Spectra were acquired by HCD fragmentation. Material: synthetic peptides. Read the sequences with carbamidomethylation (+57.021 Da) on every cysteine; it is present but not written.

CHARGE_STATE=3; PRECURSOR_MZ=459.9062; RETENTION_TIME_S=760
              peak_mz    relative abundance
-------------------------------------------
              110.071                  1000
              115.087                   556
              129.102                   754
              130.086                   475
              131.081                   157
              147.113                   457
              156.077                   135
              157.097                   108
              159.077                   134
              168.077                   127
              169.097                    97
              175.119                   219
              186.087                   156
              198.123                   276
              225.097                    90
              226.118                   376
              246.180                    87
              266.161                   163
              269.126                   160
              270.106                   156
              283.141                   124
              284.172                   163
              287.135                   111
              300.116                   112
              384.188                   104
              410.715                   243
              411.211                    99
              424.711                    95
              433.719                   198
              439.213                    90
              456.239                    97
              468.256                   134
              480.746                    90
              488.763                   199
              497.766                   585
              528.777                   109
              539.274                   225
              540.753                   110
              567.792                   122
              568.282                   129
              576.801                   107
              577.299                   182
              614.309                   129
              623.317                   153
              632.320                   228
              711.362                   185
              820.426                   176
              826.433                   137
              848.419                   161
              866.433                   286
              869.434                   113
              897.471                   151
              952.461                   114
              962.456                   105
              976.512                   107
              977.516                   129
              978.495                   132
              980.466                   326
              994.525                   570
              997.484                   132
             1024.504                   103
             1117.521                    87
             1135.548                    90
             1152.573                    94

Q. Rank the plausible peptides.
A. PQGTPAMRAPSHK
Conf.: 99%
Other contenders: n/a

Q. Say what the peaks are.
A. 147.11: y1+ | 284.17: y2+ | 468.26: y4+ | 826.43: y7+ | 897.47: y8+ | 994.53: y9+ | 497.77: y9++ | 576.80: y11++ | 226.12: b2+ | 283.14: b3+ | 384.19: b4+ | 129.10: y1-H2O+ | 130.09: y1-NH3+ | 266.16: y2-H2O+ | 976.51: y9-H2O+ | 488.76: y9-H2O++ | 567.79: y11-H2O++ | 568.28: y11-NH3++ | 632.32: y12-NH3++ | 411.21: b8-H2O++ | 198.12: a2+ | 131.08: int. GT-CO | 159.08: int. GT | 169.10: int. PA | 186.09: int. QG | 225.10: int. SH | 269.13: int. QGT-H2O | 287.14: int. QGT | 456.24: int. PAMR | 110.07: immonium H | 977.52: y9-H2O+ isotope

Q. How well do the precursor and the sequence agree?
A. That is an error of -1.1 ppm, since the calculated m/z is 459.9067.

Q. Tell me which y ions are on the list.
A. y1, y2, y4, y7, y8, y9 and y11.